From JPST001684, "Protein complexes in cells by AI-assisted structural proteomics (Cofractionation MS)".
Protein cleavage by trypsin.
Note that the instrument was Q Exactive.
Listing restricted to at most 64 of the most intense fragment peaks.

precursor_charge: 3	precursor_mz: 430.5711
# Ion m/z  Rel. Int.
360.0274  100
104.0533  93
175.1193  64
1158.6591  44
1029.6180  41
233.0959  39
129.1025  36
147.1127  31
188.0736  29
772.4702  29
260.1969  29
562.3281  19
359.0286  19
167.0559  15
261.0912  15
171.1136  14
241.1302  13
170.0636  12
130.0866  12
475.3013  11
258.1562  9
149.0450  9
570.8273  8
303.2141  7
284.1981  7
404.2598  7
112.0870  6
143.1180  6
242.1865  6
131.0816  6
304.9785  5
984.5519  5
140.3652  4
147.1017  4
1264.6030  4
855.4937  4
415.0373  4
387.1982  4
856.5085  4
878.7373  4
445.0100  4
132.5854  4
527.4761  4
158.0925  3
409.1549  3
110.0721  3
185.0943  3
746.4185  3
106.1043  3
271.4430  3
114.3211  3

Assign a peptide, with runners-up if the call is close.
METRPLSATKR
Confidence in the match: 99%
Other possibilities: nothing close

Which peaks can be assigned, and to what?
104.05,immonium M
112.09,immonium R-NH3
158.09,y1-NH3
175.12,y1
233.10,a2
258.16,int(TR)
261.09,b2
303.21,y2
387.20,int(ETR)
404.26,y3
475.30,y4
562.33,y5
570.83,y10-H2O 2+
772.47,y7
1029.62,y9
1158.66,y10

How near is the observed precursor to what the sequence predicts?
Theoretical m/z 430.5713; mass error -0.5 ppm.

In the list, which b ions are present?
b2.

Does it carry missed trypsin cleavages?
1; cleavage was missed after K10.